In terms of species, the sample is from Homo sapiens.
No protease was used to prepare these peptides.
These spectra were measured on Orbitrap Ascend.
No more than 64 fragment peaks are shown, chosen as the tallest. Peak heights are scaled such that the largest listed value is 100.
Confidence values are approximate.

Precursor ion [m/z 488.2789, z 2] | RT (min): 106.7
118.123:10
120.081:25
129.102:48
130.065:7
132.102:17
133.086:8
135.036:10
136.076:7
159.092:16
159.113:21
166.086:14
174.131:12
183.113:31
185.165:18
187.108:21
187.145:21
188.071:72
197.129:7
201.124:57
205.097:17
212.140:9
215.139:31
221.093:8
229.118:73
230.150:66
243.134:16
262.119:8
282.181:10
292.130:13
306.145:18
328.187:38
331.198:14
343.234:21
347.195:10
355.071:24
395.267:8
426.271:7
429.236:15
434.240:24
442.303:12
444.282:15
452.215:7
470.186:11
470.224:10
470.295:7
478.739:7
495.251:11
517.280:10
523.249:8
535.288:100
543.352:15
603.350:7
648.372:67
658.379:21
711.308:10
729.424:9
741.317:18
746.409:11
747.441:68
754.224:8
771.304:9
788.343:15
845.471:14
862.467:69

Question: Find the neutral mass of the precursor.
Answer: The expression (m/z − 1.00728) × 2 evaluates to 974.543 Da.

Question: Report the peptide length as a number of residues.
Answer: Length: 8 residues.

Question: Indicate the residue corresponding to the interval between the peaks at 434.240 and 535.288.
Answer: The gap is 101.048, which matches threonine (T), residue mass 101.048.

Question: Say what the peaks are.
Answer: 159.09 -> immonium W, 187.15 -> int(IT-CO), 197.13 -> int(IT-H2O), 201.12 -> a2, 205.10 -> y1, 212.14 -> int(TK-H2O), 215.14 -> int(IT), 229.12 -> b2, 230.15 -> int(TK), 306.15 -> y2, 328.19 -> b3, 331.20 -> int(TKT), 343.23 -> int(ITK), 429.24 -> int(DVIT), 434.24 -> y3, 442.30 -> int(VITK), 444.28 -> int(ITKT), 517.28 -> y4-H2O, 535.29 -> y4, 648.37 -> y5, 729.42 -> y6-H2O, 747.44 -> y6, 862.47 -> y7

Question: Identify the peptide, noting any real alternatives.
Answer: IDVITKTW
Conf.: 0.99

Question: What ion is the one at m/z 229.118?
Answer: The peak at m/z 229.118 is b2: the first 2 residues (ID), charge 1+.

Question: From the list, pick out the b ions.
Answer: b2 and b3.

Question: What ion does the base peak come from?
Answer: Identity of m/z 535.288: y4 - the last 4 residues (TKTW), charge 1+.

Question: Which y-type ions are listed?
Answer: y1, y2, y3, y4, y5, y6 and y7.